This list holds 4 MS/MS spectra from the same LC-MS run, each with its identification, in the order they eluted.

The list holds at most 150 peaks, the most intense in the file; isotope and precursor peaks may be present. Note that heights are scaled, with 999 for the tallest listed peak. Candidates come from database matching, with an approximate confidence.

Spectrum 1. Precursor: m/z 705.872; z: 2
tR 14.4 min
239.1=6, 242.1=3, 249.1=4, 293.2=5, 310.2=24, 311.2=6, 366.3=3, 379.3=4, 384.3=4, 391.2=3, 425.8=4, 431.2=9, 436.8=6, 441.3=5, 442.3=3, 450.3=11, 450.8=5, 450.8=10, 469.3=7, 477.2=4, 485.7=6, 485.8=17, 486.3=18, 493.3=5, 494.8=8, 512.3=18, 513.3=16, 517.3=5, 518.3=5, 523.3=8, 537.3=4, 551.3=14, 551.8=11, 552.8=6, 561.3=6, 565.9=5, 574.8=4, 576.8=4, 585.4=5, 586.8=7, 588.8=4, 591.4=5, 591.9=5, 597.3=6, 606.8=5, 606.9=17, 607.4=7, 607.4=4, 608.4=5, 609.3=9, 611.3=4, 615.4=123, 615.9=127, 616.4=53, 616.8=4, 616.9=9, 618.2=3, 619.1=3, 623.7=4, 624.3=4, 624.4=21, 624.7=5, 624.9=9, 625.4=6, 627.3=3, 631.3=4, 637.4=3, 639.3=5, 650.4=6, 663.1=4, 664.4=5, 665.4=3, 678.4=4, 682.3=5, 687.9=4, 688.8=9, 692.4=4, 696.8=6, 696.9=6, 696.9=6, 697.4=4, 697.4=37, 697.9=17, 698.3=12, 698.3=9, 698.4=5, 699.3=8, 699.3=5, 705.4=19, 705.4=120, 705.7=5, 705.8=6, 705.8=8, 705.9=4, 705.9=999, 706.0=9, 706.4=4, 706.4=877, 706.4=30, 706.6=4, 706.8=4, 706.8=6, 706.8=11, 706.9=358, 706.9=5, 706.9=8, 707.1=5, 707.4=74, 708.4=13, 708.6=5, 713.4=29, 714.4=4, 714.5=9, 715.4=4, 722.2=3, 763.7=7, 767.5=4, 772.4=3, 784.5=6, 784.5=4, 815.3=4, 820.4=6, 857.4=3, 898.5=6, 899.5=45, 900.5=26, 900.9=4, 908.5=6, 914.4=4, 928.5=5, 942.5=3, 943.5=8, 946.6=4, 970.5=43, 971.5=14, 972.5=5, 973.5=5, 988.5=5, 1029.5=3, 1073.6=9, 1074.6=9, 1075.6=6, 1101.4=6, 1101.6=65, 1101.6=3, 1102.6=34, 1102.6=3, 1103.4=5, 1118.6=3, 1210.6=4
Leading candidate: VKRLTDADAMKY
Confidence: 0.99
What each peak is: y2-NH3 at 293.2, y2 at 310.2, b3-H2O at 366.3, b3 at 384.3, y3 at 441.3, b8++ at 450.3, a4 at 469.3, b9++ at 485.8, y4 at 512.3, b10++ at 551.3, y5-H2O at 609.3, b11++ at 615.4, y5 at 627.3, y6 at 698.3, b6 at 713.4, b6 isotope at 714.4, b7-NH3 at 767.5, b7 at 784.5, b8 at 899.5, b8 isotope at 900.5, y8 at 914.4, b9 at 970.5, b9 isotope at 971.5, b10 at 1101.6

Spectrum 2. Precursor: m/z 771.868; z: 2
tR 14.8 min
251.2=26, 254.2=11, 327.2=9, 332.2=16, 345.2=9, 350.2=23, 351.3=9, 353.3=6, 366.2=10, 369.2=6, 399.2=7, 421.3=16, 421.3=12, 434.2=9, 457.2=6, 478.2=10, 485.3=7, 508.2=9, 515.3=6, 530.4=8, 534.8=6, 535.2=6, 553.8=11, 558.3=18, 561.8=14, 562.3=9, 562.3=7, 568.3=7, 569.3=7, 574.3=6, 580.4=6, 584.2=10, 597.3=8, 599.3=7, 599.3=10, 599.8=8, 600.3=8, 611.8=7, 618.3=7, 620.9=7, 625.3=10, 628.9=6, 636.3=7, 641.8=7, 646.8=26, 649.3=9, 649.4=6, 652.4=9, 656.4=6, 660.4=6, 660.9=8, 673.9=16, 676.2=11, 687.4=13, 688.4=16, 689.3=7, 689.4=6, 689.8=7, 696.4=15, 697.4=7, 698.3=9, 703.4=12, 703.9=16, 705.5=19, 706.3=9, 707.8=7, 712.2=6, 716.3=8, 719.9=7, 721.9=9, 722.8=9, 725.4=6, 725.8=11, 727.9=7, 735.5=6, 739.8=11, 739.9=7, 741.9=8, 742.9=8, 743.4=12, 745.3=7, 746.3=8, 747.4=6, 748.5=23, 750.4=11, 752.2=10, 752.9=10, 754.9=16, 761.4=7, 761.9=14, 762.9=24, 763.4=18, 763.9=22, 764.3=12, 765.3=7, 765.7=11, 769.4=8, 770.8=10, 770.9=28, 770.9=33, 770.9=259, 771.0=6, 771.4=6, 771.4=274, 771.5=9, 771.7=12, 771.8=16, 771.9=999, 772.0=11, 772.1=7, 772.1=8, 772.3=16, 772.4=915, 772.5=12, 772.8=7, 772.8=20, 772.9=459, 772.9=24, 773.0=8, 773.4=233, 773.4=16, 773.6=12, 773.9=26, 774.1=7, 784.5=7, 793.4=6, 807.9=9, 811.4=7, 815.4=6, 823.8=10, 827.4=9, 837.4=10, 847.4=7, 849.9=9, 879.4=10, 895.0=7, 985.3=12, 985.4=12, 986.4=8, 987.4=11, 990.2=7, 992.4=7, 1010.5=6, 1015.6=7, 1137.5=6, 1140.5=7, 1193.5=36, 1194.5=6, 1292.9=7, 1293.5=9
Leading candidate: HLVAHEC[Carbamidomethyl]PNYFR
Confidence: 0.99
What each peak is: b2 at 251.2, b3-H2O at 332.2, b3 at 350.2, b4 at 421.3, y3 at 485.3, a5 at 530.4, b5 at 558.3, y8++ at 561.8, y4 at 599.3, y10++ at 646.8, b6 at 687.4, y5 at 696.4, y5 isotope at 697.4, y11++ at 703.4, precursor-H2O++ at 762.9, b7 at 847.4, y7 at 985.3, y9 at 1193.5, y9 isotope at 1194.5

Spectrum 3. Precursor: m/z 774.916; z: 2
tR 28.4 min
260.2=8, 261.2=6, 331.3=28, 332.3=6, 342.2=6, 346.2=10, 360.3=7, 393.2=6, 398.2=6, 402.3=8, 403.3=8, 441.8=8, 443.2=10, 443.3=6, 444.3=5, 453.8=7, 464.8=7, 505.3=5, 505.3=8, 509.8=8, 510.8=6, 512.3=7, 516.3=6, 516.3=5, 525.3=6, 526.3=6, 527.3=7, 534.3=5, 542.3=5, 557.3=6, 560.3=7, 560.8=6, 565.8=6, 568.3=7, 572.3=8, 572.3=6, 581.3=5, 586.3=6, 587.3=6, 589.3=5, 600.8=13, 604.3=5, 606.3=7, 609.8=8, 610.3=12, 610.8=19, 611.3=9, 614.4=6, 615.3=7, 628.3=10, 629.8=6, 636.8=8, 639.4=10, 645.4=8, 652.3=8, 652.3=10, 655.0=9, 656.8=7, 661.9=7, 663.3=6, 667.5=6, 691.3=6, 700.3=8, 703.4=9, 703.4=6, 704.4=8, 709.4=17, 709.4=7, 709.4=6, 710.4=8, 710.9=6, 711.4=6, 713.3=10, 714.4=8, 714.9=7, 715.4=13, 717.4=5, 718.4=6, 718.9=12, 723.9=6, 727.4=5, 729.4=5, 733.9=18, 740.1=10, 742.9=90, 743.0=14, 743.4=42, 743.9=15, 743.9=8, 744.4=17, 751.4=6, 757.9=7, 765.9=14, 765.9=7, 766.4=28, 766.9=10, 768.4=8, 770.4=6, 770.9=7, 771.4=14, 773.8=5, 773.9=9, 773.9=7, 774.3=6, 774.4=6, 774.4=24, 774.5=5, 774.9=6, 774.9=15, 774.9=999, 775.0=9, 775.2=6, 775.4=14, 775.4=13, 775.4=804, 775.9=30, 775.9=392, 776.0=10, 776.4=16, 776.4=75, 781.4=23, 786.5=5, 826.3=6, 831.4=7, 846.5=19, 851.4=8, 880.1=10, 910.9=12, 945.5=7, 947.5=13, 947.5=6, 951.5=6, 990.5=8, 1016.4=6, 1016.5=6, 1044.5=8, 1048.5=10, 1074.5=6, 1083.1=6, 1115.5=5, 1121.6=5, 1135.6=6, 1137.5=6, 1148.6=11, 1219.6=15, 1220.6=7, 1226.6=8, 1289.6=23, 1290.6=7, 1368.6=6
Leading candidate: KSLGM[Oxidation]AVEDTVAAKL
Confidence: 0.99
What each peak is: y2 at 260.2, y3 at 331.3, y4 at 402.3, a5 at 505.3, b5-NH3 at 516.3, b6-H2O at 586.3, b6-NH3 at 587.3, b6 at 604.3, y12++ at 610.8, b7 at 703.4, y7 at 717.4, precursor-H2O++ at 765.9, y8 at 846.5, y9 at 945.5, b9 at 947.5, b10 at 1048.5, b13 at 1289.6, b13 isotope at 1290.6

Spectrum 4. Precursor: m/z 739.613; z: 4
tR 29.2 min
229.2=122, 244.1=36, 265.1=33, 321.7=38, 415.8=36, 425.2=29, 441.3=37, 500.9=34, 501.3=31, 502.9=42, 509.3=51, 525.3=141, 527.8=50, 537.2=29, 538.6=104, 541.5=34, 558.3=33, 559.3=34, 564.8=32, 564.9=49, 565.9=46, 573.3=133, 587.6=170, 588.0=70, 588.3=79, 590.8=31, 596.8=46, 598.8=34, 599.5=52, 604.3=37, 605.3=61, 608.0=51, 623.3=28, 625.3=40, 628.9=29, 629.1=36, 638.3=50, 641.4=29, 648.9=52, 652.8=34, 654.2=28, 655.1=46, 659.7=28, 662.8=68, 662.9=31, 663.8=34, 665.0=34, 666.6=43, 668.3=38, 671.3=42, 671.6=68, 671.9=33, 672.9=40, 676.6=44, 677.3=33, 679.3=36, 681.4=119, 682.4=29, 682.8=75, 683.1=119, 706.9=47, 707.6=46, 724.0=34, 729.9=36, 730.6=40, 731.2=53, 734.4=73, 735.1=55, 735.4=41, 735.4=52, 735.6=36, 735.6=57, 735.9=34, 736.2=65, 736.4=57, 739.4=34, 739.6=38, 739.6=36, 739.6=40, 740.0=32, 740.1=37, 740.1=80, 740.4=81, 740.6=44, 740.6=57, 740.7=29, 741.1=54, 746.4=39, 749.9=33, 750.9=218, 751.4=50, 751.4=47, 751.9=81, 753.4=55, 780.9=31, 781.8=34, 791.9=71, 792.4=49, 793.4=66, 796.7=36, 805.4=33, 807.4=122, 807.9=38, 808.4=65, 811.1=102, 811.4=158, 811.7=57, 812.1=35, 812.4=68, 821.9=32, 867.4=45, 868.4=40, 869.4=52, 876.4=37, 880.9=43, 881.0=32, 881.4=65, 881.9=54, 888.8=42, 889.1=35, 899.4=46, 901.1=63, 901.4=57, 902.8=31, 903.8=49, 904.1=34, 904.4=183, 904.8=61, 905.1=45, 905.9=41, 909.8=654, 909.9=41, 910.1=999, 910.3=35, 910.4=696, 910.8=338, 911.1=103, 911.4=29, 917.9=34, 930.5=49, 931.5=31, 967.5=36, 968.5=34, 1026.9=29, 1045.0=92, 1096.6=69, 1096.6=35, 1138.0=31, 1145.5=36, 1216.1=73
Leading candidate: RKLNFNGEGEPEELM[Oxidation]VDNWRPAQPL
Confidence: 0.90
What each peak is: y2 at 229.2, y5 at 525.3, b14+++ at 538.6, b10++ at 573.3, b15+++ at 587.6, y6 at 681.4, y6 isotope at 682.4, b13++ at 750.9, b14++ at 807.4, b20+++ at 811.4, b23+++ at 910.1, b18++ at 1045.0, y9 at 1096.6, b10 at 1145.5

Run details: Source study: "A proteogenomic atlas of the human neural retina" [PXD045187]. The material is from Homo sapiens. The sample: material: neural retina; clinical group: healthy (no visual impairment). The enzyme used for digestion was chymotrypsin. Which instrument? timsTOF Pro 2. Fragments were measured at unit resolution, so match them within 0.5 m/z.